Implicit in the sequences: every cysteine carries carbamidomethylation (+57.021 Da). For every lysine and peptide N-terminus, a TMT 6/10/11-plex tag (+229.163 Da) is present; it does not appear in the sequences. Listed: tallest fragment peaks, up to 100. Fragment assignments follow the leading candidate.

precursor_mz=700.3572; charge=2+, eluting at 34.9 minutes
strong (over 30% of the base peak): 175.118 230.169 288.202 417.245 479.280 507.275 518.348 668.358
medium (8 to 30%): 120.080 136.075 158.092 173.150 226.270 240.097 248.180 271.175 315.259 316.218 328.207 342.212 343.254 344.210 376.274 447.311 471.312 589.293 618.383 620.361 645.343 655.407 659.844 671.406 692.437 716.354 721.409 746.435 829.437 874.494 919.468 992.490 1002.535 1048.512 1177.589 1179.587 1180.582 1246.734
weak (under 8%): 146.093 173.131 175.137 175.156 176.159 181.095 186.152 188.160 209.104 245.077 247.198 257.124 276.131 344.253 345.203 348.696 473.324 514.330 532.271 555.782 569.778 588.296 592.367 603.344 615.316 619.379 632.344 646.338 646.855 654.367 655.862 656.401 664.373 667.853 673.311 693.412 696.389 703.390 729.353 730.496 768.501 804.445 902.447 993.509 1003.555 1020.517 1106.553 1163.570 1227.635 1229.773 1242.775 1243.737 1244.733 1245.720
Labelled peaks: 175.118 [y1], 288.202 [y2], 417.245 [y3], 532.271 [y4], 344.210 [b1], 507.275 [b2], 620.361 [b3], 721.409 [b4], 158.092 [y1-NH3], 271.175 [y2-NH3], 716.354 [y6-CH4SO], 829.437 [y7-CH4SO], 703.390 [b4-H2O], 804.445 [b5-CH4SO], 919.468 [b6-CH4SO], 1048.512 [b7-CH4SO], 316.218 [a1], 479.280 [a2], 592.367 [a3], 693.412 [a4], 668.358 [precursor-CH4SO++], 136.075 [immonium Y], 230.169 [tag ion]
Assignment: NYITM[Oxidation]DELR
Estimated probability: 0.99
Share of listed intensity explained: 45% | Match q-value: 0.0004 | Neutral mass: 1398.700 Da | Stretches of unproven order: none

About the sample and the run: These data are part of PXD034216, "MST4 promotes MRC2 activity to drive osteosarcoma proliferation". Sample organism: Homo sapiens. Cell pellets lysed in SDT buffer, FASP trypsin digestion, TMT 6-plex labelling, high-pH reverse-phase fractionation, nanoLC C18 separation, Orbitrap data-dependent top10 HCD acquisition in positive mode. Experimental condition: strain: SaOS-2; material: osteosarcoma cells; tmt mix: MST4 overexpression and empty vector control, three replicates each. Peptides were produced with trypsin as the protease. Data were collected with HCD fragmentation on Orbitrap Fusion.